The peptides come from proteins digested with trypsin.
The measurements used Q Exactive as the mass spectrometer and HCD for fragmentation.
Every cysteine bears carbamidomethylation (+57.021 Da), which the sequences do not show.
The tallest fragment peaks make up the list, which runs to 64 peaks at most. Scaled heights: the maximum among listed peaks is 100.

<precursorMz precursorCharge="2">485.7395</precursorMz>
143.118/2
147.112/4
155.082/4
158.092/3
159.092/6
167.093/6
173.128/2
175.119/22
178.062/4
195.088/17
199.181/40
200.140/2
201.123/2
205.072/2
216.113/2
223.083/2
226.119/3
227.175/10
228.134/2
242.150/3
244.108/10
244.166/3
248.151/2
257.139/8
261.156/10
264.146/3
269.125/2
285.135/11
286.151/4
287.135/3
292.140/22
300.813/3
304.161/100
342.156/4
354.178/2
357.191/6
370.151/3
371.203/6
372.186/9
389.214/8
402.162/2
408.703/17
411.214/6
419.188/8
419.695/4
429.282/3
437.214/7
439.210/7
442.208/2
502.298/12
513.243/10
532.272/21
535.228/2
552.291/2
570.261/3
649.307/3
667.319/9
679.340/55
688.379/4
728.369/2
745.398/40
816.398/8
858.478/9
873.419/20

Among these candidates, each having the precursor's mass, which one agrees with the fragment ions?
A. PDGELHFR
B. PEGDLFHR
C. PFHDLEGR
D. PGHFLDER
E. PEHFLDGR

PGHFLDER, labeled D.

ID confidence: 99%
What each peak is:
155.082  b2
158.092  y1-NH3
167.093  internal-GH-CO
175.119  y1
195.088  internal-GH
257.139  internal-HF-CO
264.146  a3
285.135  internal-HF
286.151  y2-H2O
287.135  y2-NH3
292.140  b3
304.161  y2
342.156  internal-GHF
402.162  y3-NH3
408.703  y6++
411.214  a4
419.188  y3
437.214  y7++
439.210  b4
513.243  internal-HFLD
532.272  y4
552.291  b5
649.307  b6-H2O
667.319  b6
679.340  y5
816.398  y6
873.419  y7